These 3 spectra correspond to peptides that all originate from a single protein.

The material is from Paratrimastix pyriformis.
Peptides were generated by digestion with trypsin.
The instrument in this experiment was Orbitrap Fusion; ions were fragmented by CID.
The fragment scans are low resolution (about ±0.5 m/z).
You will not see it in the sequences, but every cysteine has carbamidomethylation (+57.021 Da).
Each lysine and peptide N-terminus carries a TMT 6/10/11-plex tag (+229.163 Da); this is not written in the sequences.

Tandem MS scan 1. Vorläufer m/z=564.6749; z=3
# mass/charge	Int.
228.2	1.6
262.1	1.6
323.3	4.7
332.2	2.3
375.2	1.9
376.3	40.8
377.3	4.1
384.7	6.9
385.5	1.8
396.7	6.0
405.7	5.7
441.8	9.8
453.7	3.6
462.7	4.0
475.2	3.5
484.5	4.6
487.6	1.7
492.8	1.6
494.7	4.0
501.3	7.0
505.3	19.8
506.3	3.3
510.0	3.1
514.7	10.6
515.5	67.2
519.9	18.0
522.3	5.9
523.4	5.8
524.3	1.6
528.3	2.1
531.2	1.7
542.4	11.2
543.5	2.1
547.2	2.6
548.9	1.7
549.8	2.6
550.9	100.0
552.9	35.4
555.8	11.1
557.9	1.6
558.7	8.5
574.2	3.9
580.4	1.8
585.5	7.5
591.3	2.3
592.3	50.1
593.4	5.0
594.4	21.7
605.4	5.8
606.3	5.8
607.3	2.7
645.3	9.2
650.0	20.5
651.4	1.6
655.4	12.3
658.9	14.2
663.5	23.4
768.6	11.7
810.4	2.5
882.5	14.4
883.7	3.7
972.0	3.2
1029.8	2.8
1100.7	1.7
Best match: QLALLNFASEK 0.99
Fragment ions:
mz,ion
550.9,b8 2+
515.5,b7 2+
592.3,y3
376.3,y1
663.5,y4
594.4,b9 2+
650.0,b10-H2O 2+
505.3,y2
882.5,b6
658.9,b10 2+ or y10-H2O 2+
655.4,b4
768.6,b5
542.4,b3
441.8,b6 2+
645.3,y4-H2O
558.7,parent-H2O 3+
585.5,b9-H2O 2+
384.7,b5 2+
396.7,y5-H2O 2+
405.7,y5 2+
593.4,y3 13C
377.3,y1 13C
462.7,y6 2+
883.7,b6 13C
453.7,y6-H2O 2+
810.4,y5
332.2,y4 2+
543.5,b3 13C
1100.7,b8

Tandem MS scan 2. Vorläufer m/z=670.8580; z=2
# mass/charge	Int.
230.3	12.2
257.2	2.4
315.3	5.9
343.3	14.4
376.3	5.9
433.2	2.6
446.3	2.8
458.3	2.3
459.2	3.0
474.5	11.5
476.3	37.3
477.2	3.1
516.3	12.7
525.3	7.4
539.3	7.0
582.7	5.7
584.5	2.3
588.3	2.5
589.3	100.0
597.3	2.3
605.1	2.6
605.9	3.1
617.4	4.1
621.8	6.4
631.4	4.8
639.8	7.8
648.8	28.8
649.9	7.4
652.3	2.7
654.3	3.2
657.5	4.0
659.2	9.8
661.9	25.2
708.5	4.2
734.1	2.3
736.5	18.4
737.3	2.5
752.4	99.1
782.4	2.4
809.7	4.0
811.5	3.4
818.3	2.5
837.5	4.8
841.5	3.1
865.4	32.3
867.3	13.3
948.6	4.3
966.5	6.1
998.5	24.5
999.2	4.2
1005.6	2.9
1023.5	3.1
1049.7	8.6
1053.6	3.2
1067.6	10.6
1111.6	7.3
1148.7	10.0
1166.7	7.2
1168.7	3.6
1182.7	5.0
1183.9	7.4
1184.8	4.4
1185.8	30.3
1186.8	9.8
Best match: LMDFETTVR 0.99
Fragment ions:
mz,ion
589.3,b3
752.4,y6
476.3,y4
865.4,b5
661.9,parent-H2O 2+
998.5,y8
736.5,b4
343.3,b1
474.5,b2
1067.6,b7
1148.7,b8-H2O
1049.7,b7-H2O
1166.7,b8
966.5,b6
315.3,a1
948.6,b6-H2O
477.2,y4 13C
459.2,y4-NH3
446.3,a2
588.3,y5-NH3
737.3,b4 13C
257.2,y2-NH3
458.3,y4-H2O

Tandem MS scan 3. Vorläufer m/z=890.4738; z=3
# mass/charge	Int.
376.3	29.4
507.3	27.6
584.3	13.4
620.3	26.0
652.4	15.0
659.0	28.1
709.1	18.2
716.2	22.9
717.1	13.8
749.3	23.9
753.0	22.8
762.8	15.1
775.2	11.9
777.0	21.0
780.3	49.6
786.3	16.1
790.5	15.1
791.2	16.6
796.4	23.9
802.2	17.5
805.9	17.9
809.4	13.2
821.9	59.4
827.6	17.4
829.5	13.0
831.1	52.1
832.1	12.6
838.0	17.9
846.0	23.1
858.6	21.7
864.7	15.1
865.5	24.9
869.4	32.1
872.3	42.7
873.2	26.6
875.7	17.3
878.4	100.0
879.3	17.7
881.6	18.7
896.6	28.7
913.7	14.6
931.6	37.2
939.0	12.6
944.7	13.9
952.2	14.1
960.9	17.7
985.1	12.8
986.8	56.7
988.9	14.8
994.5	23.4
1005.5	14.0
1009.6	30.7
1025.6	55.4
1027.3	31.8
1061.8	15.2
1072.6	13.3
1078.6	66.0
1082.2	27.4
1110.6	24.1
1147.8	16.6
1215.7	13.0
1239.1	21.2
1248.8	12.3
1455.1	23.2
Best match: VCESLLFHTDQTIFELMK 0.99
Fragment ions:
mz,ion
1078.6,b7
821.9,b12-H2O 2+
1025.6,b15 2+
831.1,b12 2+
780.3,b11 2+
931.6,b6
1009.6,y6
376.3,y1
896.6,y5
659.0,b9 2+
507.3,y2
1082.2,b16 2+ or y16-H2O 2+
620.3,y3
1110.6,y7
749.3,y4
796.4,y11 2+
960.9,b14 2+
1147.8,b17 2+
952.2,b14-H2O 2+
1215.7,b8

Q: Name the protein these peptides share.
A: DNA-directed RNA polymerase III subunit RPC3 (PAPYR_3445, A0ABQ8URR7).

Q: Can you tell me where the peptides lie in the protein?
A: VCESLLFHTDQTIFELMK (24-41), LMDFETTVR (128-136), QLALLNFASEK (322-332).

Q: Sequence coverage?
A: 38 of 565 residues, which is 7%.